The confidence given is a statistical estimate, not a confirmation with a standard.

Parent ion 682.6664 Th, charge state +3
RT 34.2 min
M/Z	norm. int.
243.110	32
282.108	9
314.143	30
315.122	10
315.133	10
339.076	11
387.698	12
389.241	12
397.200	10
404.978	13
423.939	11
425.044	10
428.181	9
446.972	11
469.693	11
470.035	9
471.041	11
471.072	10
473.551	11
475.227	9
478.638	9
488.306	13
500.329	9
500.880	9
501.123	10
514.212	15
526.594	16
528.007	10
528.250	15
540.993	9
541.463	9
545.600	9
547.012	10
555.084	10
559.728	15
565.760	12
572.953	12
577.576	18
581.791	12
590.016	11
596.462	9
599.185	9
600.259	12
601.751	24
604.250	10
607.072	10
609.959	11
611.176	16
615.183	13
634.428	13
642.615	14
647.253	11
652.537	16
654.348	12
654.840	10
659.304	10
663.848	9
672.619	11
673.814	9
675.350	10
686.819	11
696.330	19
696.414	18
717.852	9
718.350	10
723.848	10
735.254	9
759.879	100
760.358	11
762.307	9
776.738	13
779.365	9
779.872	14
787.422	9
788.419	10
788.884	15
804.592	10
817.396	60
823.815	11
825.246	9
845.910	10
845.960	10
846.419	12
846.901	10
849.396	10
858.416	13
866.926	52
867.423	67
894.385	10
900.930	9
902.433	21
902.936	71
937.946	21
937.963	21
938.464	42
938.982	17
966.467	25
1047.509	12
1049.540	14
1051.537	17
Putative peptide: [Carbamidomethyl]-GGAAVDPDSGLEHSAHVLEK (0.80)
Precursor neutral mass: 2044.977 Da
Fragment matches: 759.879: y14++ | 867.423: y16++ M+1 | 817.396: y15++ | 866.926: y16++ | 938.464: y18++ M+1 | 243.110: b3 | 314.143: b4 | 966.467: y19++ | 937.963: y18++ | 902.433: y17++ | 696.414: y6 | 528.250: b6 | 1049.540: y9 | 488.306: y4 | 858.416: y16-NH3++ | 389.241: y3

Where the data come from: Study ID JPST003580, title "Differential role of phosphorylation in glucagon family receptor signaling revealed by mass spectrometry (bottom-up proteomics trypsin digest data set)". Species of origin: Homo sapiens. Recorded for this sample: strain: FreeStyle 293-F; material: cells; treatment: vehicle (DMSO); time: 10 min. Digestion enzyme: trypsin.